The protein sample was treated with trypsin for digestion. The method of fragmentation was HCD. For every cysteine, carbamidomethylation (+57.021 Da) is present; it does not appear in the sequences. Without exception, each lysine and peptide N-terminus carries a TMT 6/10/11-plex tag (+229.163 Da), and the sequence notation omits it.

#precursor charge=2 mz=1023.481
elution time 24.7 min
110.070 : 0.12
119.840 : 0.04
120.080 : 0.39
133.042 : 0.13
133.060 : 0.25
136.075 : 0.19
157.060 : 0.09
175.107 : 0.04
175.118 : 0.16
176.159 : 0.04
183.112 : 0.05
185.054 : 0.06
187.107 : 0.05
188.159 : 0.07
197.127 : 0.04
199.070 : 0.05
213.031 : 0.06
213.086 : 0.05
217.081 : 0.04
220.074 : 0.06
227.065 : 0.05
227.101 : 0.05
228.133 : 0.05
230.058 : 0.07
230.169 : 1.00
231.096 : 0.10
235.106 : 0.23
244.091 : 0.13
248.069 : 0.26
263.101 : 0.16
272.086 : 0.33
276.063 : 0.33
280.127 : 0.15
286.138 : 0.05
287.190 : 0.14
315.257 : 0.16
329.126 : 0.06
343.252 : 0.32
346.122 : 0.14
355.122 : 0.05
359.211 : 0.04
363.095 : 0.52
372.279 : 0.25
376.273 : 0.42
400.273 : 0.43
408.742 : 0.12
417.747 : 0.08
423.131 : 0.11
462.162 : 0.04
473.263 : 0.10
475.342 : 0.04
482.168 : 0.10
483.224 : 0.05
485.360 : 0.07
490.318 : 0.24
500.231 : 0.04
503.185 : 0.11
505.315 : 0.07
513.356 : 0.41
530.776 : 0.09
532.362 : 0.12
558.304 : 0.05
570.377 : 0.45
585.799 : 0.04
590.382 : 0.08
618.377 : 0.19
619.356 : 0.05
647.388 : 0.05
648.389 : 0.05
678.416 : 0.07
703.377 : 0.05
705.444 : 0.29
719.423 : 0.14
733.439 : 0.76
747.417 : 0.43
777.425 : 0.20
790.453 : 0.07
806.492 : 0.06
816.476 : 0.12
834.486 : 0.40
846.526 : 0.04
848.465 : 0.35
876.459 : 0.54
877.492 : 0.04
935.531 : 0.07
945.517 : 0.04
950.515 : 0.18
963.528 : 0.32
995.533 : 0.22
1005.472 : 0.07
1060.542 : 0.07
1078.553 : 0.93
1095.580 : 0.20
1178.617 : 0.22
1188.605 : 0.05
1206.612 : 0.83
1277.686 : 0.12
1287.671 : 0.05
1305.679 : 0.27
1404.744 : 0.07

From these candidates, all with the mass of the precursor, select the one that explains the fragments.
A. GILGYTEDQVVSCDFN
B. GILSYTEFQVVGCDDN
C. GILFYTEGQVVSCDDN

A fits best. The counts of b and y ions that match are 13 for A, 4 for B and 4 for C.

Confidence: 99%
Interpreted peaks: 120.080 immonium F, 133.042 immonium C(cam), 133.060 y1, 136.075 immonium Y, 230.169 whole tag, 263.101 y2-NH3, 280.127 y2, 287.190 b1, 346.122 internal TED, 363.095 internal SCD, 372.279 a2, 400.273 b2, 423.131 internal CDF, 462.162 internal VSCD, 485.360 a3, 513.356 b3, 570.377 b4, 705.444 a5, 733.439 b5, 806.492 a6, 816.476 b6-H2O, 834.486 b6, 935.531 a7, 945.517 b7-H2O, 963.528 b7, 1060.542 b8-H2O, 1078.553 b8, 1178.617 a9, 1188.605 b9-H2O, 1206.612 b9, 1277.686 a10, 1287.671 b10-H2O, 1305.679 b10, 1404.744 b11